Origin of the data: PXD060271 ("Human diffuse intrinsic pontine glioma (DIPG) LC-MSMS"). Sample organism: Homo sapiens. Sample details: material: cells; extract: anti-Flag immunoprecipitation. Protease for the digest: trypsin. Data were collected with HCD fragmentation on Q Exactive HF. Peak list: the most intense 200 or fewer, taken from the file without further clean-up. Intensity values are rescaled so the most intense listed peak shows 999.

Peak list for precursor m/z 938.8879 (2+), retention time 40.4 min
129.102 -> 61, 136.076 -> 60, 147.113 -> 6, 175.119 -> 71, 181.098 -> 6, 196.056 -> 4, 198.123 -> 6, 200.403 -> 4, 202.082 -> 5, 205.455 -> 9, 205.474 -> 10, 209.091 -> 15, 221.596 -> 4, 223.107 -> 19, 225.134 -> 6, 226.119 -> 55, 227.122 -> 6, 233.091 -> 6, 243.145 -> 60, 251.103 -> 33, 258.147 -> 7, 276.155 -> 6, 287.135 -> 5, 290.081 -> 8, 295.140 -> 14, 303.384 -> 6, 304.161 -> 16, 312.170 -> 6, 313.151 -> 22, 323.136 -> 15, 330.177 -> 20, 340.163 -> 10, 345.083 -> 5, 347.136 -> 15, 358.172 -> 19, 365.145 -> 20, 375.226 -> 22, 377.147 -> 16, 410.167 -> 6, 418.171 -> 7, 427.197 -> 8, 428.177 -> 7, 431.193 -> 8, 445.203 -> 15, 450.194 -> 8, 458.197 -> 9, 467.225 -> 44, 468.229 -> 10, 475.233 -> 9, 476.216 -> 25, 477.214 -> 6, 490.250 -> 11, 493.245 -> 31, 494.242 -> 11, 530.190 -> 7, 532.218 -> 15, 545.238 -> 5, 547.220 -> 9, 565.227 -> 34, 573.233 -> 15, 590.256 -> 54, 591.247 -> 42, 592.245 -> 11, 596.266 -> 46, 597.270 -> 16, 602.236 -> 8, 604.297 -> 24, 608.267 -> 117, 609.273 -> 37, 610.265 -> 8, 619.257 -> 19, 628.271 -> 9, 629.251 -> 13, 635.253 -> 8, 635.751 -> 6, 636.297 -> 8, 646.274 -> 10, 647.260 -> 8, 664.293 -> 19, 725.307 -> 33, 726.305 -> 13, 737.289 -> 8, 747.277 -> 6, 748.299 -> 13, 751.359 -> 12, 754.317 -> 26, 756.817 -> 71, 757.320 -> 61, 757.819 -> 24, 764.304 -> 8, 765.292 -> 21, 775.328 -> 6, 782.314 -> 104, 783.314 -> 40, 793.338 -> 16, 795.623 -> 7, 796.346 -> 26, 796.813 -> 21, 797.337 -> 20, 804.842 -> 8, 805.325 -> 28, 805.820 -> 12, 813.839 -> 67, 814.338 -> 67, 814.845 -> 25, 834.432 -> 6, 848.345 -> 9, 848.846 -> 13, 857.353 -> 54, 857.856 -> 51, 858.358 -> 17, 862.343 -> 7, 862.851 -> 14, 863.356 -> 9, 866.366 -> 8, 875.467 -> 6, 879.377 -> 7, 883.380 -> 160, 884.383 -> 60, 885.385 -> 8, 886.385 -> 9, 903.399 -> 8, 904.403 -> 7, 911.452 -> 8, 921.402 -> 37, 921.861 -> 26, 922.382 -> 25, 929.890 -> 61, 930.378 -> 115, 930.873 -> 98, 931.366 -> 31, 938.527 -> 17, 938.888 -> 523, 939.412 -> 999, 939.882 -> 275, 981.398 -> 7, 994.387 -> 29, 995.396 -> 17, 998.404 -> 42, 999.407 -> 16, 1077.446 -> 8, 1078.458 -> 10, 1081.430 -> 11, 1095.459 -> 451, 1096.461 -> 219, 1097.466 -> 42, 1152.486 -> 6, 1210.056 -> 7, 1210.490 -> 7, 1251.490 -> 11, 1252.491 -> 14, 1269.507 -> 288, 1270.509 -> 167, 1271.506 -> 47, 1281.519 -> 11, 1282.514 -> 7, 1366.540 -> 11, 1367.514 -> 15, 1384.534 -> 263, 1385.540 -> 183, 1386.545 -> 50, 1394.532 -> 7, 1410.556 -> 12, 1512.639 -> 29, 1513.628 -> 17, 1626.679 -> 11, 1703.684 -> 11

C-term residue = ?
R, arginine.

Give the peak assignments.
- Imm-Y, 136.076
- y1, 175.119
- internal SN, 202.082
- a2, 223.107
- b2-H2O, 233.091
- internal NK, 243.145
- b2, 251.103
- y2-NH3, 287.135
- internal DC[Propionamide], 290.081
- y2, 304.161
- internal SNK, 330.177
- b3-H2O, 347.136
- internal NKD, 358.172
- b3, 365.145
- internal SNKD, 445.203
- y3-NH3, 450.194
- y3, 467.225
- y3 13C, 468.229
- b4-H2O, 475.233
- b4-NH3, 476.216
- b4-NH3 13C, 477.214
- b4, 493.245
- b9-H2O++, 532.218
- b5-H2O, 590.256
- b5-NH3, 591.247
- b5-NH3 13C, 592.245
- y4, 596.266
- y4 13C, 597.270
- b5, 608.267
- b5 13C, 609.273
- y10++, 635.253
- y10++ 13C, 635.751
- y5, 725.307
- y5 13C, 726.305
- y12-NH3++, 748.299
- a6, 754.317
- y12++, 756.817
- y12++ 13C, 757.320
- y12++ 13C2, 757.819
- b6-H2O, 764.304
- b6-NH3, 765.292
- b6, 782.314
- b6 13C, 783.314
- y6, 796.346
- y13-H2O++, 804.842
- y13-NH3++, 805.325
- y13-NH3++ 13C, 805.820
- y13++, 813.839
- y13++ 13C, 814.338
- y13++ 13C2, 814.845
- y14-H2O++, 848.345
- y14-NH3++, 848.846
- y14++, 857.353
- y14++ 13C, 857.856
- y14++ 13C2, 858.358
- b7-NH3, 862.343
- b7, 879.377
- y7, 883.380
- y7 13C, 884.383
- y7 13C2, 885.385
- precursor-H2O++, 929.890
- precursor-NH3++, 930.378
- precursor-NH3++ 13C, 930.873
- precursor++, 938.888
- b8, 994.387
- b8 13C, 995.396
- y8, 998.404
- y8 13C, 999.407
- y9-H2O, 1077.446
- y9-H2O 13C, 1078.458
- b9, 1081.430
- y9, 1095.459
- y9 13C, 1096.461
- y9 13C2, 1097.466
- y10-H2O, 1251.490
- y10-NH3, 1252.491
- y10, 1269.507
- y10 13C, 1270.509
- y10 13C2, 1271.506
- b11, 1281.519
- b11 13C, 1282.514
- y11-NH3, 1367.514
- y11, 1384.534
- y11 13C, 1385.540
- y11 13C2, 1386.545
- b12, 1410.556
- y12, 1512.639
- y13, 1626.679

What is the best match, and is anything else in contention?
1. YSNKDC[Propionamide]PDSAEEYER [90%]